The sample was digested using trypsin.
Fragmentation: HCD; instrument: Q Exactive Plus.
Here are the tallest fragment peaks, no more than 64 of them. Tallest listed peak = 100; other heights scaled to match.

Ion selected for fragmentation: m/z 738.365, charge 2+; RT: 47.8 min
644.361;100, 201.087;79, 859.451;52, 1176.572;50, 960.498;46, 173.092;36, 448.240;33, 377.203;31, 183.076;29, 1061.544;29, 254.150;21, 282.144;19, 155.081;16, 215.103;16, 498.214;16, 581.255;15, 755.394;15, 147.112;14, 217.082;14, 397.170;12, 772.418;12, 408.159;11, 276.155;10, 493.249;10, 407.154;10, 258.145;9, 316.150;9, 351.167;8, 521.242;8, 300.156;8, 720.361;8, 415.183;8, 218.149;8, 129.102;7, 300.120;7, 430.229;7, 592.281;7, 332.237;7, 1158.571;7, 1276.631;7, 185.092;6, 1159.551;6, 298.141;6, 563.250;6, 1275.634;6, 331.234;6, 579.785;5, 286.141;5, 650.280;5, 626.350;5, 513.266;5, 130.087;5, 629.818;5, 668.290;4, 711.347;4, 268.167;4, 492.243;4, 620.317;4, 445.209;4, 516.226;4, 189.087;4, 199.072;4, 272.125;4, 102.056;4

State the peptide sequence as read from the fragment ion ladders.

The precursor, m/z 738.365 with charge state 2+, has neutral mass 1474.715 Da.

y series (read from the C-terminus; start 19.018, water plus a proton):
y1 147.112: +128.094 = K
y2 276.155: +129.043 = E
y3 377.203: +101.048 = T
y4 448.240: +71.037 = A
y6 644.361: +196.121 = a gap consistent with P + V
y7 772.418: +128.057 = Q
y8 859.451: +87.033 = S
y9 960.498: +101.047 = T
y10 1061.544: +101.046 = T
y11 1176.572: +115.028 = D
y12 1275.634: +99.062 = V
Gap from the last y ion to MH+: 200.09 = a gap consistent with A + E

b-ion series, N-terminus onward, starting at 1.007 (a proton):
b2 201.087: +200.080 = a gap consistent with A + E
b3 300.156: +99.069 = V
b4 415.183: +115.027 = D
b5 516.226: +101.043 = T

What the steps support is [200.080]VDTTSQ[196.121]ATEK; they leave the rest open.

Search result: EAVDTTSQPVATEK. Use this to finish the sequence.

200.080: EA, 200.080 by calculation
196.121: PV, 196.121 by calculation
The whole peptide comes to 1474.715 Da, against 1474.715 measured.

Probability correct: 99%
Marked peaks:
102.056 → a1
129.102 → y1-H2O
130.087 → y1-NH3
147.112 → y1
173.092 → a2
183.076 → b2-H2O
189.087 → int TS
199.072 → int DT-H2O
201.087 → b2
215.103 → int VD
217.082 → int DT
258.145 → y2-H2O
268.167 → int PVA
276.155 → y2
282.144 → b3-H2O
286.141 → int AVD
298.141 → int VDT-H2O
300.156 → b3
316.150 → int VDT
377.203 → y3
397.170 → b4-H2O
415.183 → b4
430.229 → y8²⁺
448.240 → y4
498.214 → b5-H2O
516.226 → b5
579.785 → y11-H2O²⁺
626.350 → y6-H2O
644.361 → y6
755.394 → y7-NH3
772.418 → y7
859.451 → y8
960.498 → y9
1061.544 → y10
1158.571 → y11-H2O
1159.551 → y11-NH3
1176.572 → y11
1275.634 → y12
1276.631 → y12 isotope